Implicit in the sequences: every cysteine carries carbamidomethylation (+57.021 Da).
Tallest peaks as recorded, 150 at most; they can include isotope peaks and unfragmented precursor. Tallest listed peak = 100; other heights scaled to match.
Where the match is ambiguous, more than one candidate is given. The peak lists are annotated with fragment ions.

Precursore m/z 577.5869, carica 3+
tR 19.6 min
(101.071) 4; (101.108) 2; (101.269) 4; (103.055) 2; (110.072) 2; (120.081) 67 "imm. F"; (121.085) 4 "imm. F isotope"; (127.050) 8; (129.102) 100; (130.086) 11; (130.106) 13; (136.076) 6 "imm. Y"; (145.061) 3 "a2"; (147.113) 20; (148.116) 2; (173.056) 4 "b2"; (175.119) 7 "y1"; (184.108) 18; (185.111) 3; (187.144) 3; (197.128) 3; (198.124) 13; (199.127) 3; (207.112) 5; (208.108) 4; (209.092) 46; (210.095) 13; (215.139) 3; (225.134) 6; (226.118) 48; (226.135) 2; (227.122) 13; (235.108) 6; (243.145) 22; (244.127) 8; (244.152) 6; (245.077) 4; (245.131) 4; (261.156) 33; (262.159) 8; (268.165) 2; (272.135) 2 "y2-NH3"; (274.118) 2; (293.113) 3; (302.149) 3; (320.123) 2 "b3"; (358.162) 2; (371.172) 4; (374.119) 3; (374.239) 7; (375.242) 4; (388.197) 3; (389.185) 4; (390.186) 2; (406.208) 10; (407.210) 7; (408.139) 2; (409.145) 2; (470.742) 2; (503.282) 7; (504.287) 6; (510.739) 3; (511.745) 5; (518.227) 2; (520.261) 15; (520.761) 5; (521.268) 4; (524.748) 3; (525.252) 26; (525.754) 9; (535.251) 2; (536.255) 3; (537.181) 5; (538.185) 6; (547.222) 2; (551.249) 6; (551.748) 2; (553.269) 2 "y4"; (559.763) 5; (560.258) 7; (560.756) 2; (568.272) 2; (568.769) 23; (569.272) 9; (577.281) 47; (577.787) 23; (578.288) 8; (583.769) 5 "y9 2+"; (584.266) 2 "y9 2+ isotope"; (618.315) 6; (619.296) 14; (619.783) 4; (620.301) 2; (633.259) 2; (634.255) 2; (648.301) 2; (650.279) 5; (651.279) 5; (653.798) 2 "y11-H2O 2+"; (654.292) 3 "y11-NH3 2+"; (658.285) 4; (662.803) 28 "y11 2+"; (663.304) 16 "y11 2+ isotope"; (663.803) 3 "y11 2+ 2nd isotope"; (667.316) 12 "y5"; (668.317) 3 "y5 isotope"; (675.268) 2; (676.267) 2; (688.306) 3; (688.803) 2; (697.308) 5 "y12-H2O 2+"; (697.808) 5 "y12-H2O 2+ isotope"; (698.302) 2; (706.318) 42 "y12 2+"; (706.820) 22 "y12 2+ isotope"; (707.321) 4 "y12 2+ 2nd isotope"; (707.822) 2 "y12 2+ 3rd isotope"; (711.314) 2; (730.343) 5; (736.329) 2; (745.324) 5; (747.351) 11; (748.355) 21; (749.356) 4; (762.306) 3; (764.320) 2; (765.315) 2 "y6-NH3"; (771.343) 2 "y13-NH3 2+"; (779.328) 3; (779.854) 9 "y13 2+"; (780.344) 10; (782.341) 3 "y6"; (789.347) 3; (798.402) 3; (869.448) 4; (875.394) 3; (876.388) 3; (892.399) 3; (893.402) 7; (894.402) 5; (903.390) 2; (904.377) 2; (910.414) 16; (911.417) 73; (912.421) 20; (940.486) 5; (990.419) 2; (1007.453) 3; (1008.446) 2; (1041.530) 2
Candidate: GDFSSANNRDNTYNR
Confidence: 99%
Elemental formula: C69H103N25O28; Mass error: -0.9 ppm; Bonds covered: 8 of 14; Taxon: Homo sapiens; Measured neutral mass: 1729.739 Da; Order not fixed by the main ion series: G1-D2, S5-A6, N7-R9, T12-N14
Apparently also in the isolation window: NKYEDEINK [z=2] - y1 147.11, b2 243.15, y2 261.16, y3 374.24, b3 406.21, y4 503.28, b4 535.25, b5 650.28, y6 747.35, b7 892.40, y7 910.41

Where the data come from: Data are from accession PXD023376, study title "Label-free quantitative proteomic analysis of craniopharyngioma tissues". The material is from Homo sapiens. Enzyme used for proteolysis: trypsin. Mass spectrometer: Q Exactive Plus. Fragmentation method: HCD.